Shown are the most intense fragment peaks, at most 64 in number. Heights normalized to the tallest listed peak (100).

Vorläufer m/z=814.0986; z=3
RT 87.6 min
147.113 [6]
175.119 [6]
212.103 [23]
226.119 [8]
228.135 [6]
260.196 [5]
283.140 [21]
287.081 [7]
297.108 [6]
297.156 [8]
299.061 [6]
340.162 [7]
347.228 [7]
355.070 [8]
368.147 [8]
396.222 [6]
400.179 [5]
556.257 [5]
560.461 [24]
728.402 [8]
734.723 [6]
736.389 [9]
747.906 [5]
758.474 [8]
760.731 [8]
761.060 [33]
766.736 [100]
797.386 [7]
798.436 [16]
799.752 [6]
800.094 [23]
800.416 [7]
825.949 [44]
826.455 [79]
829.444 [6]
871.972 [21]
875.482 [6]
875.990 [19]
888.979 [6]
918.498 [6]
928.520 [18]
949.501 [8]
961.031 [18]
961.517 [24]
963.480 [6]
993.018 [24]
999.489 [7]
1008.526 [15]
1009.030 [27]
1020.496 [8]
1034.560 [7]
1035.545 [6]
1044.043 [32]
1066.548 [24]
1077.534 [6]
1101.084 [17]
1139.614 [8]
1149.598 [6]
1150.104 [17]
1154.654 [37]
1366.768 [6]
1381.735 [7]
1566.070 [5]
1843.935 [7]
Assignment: [Carbamyl]-VPNAC[Carbamidomethyl]LFTINKEDHTLGNIIK, fairly confident
Modifications: carbamylation on the N-terminus and carbamidomethylation on C5
Molecular formula: C107H174N30O33S
Calculated monoisotopic mass: 2439.2580 Da
Precursor mass error: +6.5 ppm
Measured neutral mass: 2439.274 Da
Ion assignments:
147.113: y1
260.196: y2
747.906: y13^2
758.474: y7
766.736: y20^3
798.436: y14^2
871.972: y15^2
928.520: y16^2
1008.526: y17^2
1009.030: y17^2+i
1035.545: y18-NH3^2
1044.043: y18^2
1101.084: y19^2
1139.614: y10
1149.598: y20^2
1381.735: y12

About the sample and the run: The material is from Homo sapiens. Conditions of this sample: strain: NB4; material: cells; medium: RPMI-1640; method: label-free nanoLC-MS/MS, Q Exactive, Top10 HCD. Digestion: trypsin. Acquired with HCD fragmentation.